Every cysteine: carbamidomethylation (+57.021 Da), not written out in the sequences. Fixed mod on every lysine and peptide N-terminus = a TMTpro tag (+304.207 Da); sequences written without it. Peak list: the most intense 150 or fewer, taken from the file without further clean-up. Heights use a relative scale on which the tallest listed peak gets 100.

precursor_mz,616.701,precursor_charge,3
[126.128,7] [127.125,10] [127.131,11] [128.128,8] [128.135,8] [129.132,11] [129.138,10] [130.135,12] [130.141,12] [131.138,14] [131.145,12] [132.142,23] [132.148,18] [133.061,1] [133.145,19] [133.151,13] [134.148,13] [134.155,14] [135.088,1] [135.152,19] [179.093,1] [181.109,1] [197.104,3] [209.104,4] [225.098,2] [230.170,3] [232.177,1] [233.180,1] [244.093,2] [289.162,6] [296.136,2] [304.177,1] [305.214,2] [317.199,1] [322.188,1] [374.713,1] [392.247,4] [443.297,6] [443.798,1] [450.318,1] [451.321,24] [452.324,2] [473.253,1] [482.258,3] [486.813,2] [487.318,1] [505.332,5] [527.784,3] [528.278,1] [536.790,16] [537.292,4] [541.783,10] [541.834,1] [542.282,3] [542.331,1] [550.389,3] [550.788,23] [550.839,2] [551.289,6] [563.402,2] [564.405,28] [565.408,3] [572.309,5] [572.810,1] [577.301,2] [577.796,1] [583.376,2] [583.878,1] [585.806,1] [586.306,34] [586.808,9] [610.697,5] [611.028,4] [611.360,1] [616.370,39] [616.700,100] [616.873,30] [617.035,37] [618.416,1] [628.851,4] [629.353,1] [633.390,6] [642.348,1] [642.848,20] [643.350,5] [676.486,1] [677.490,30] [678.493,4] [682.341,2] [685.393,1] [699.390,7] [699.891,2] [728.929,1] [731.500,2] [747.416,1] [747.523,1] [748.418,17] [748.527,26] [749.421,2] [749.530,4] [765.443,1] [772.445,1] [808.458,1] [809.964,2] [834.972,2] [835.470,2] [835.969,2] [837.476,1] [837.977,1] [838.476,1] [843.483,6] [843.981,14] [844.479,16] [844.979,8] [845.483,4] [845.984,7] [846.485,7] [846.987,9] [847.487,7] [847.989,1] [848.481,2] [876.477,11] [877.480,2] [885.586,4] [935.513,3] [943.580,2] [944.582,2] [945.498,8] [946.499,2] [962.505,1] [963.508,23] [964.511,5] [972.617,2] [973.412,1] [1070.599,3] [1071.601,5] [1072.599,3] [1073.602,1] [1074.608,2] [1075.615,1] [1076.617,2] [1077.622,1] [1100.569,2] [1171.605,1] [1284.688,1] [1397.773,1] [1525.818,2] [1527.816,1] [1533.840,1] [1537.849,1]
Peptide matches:
- SLQDQSHALLK (prob. 0.99)
Intensity explained: 74%
Cleavages seen: 10 of 10
Protein match: Ankyrin-2 (Ank2, Q8C8R3)
Measured neutral mass: 1847.081 Da
Specificity: one end was not made by the enzyme
Fragment matches:
m/z 451.32: y1 +K
m/z 564.41: y2 +L
m/z 677.49: y3 +L
m/z 748.53: y4 +A
m/z 885.59: y5 +H
m/z 443.30: y5++
m/z 972.62: y6 +S
m/z 486.81: y6++
m/z 550.84: y7++ +Q
m/z 728.93: y10++ +LQD
m/z 392.25: b1 +S
m/z 505.33: b2 +L
m/z 633.39: b3 +Q
m/z 748.42: b4 +D
m/z 876.48: b5 +Q
m/z 963.51: b6 +S
m/z 1100.57: b7 +H
m/z 550.79: b7++
m/z 1171.61: b8 +A
m/z 586.31: b8++
m/z 1284.69: b9 +L
m/z 642.85: b9++
m/z 1397.77: b10 +L
m/z 699.39: b10++
m/z 731.50: y4-NH3
m/z 541.83: y7-H2O++
m/z 945.50: b6-H2O
m/z 541.78: b7-H2O++
m/z 577.30: b8-H2O++
m/z 577.80: b8-NH3++
m/z 848.48: a5
m/z 935.51: a6
m/z 610.70: parent-H2O+++
m/z 616.70: parent+++
m/z 181.11: internal-HA-CO
m/z 197.10: internal-SH-CO
m/z 209.10: internal-HA
m/z 225.10: internal-SH
m/z 244.09: internal-QD
m/z 296.14: internal-SHA
m/z 322.19: internal-HAL
m/z 305.21: whole tag
m/z 126.13: tag reporter
m/z 127.13: tag reporter
m/z 127.13: tag reporter
m/z 128.13: tag reporter
m/z 128.14: tag reporter
m/z 129.13: tag reporter
m/z 129.14: tag reporter
m/z 130.14: tag reporter
m/z 130.14: tag reporter
m/z 131.14: tag reporter
m/z 131.15: tag reporter
m/z 132.14: tag reporter
m/z 132.15: tag reporter
m/z 133.15: tag reporter
m/z 133.15: tag reporter
m/z 134.15: tag reporter
m/z 134.16: tag reporter
m/z 135.15: tag reporter
m/z 443.80: y5++ isotope
m/z 452.32: y1 isotope
m/z 487.32: y6++ isotope
m/z 542.28: b7-H2O++ isotope
m/z 542.33: y7-H2O++ isotope
m/z 551.29: b7++ isotope
m/z 565.41: y2 isotope
m/z 586.81: b8++ isotope
m/z 611.03: parent-H2O+++ isotope
m/z 611.36: parent-H2O+++ 2nd isotope
m/z 617.04: parent+++ isotope
m/z 643.35: b9++ isotope
m/z 678.49: y3 isotope
m/z 699.89: b10++ isotope
m/z 749.42: b4 isotope
m/z 749.53: y4 isotope
m/z 877.48: b5 isotope
m/z 946.50: b6-H2O isotope
m/z 964.51: b6 isotope

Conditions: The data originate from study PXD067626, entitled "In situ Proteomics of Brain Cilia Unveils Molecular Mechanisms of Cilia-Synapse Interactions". Sample from Mus musculus. Sample details: extract: streptavidin-enriched biotinylated proteins; fraction: fraction 7. Digestion of the proteins employed trypsin. The experiment used HCD for fragmentation.